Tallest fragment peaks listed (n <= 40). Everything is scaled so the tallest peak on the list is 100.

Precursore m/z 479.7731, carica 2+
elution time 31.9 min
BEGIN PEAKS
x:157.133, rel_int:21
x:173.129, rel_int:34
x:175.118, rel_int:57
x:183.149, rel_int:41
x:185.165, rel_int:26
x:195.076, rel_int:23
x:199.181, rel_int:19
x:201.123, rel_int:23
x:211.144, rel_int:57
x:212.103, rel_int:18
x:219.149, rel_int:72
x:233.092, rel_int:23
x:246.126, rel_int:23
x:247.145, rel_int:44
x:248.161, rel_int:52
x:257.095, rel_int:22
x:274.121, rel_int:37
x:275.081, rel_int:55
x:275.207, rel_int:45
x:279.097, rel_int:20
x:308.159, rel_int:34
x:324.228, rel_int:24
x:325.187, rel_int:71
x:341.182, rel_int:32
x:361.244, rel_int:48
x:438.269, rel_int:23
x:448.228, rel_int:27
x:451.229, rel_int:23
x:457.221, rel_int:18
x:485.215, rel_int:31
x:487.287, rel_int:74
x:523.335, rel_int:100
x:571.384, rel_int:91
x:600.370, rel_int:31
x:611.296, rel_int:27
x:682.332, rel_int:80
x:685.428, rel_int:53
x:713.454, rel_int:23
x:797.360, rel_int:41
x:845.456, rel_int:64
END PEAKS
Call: LC[Carbamidomethyl]NPIITK, probability 0.50; IC[Carbamidomethyl]NPIITK, probability 0.50
I/L variants: identical fragment masses.
Observed mass: 957.532 Da
Peak identities for the first candidate: 248.161 y2, 361.244 y3, 571.384 y5, 685.428 y6, 845.456 y7, 274.121 b2, 485.215 b4, 246.126 a2, 457.221 a4, 324.228 internal-PII, 325.187 internal-NPI, 438.269 internal-NPII

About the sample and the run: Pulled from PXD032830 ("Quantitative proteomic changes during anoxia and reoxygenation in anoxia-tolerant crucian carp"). Sample conditions: organism: Carassius carassius. Protein digestion was performed with trypsin. The peptides were measured on Q Exactive.